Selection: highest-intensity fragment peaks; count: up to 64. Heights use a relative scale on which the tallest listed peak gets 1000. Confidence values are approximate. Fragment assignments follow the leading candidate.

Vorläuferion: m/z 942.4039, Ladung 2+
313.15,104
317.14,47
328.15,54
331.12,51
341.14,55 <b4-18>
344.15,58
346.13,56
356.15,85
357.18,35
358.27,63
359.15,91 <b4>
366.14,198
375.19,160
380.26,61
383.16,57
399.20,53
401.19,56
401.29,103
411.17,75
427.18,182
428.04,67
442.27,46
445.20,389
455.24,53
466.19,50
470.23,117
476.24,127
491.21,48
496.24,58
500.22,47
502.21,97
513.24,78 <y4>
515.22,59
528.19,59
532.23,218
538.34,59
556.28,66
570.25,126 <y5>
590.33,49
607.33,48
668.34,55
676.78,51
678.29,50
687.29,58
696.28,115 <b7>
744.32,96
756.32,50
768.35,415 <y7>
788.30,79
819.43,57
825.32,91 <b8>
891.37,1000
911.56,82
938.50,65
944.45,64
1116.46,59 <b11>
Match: PSSSSSYESGFPTGDHEL (90%)
Molecular formula: C80H114N20O33
Monoisotopic mass: 1882.7857 Da
Precursor neutral mass: 1882.793 Da
Residues whose order the peaks leave open: P1-S4, S5-Y7, S9-F11, P12-T13, D15-L18

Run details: Species: Camelus dromedarius. Sample conditions: run type: fraction series; material: supraoptic nucleus; setting: winter; extract: aqueous 2,5-dihydroxybenzoic acid extract, C18 HPLC fraction. Protease digestion: not performed. Recorded on impact HD.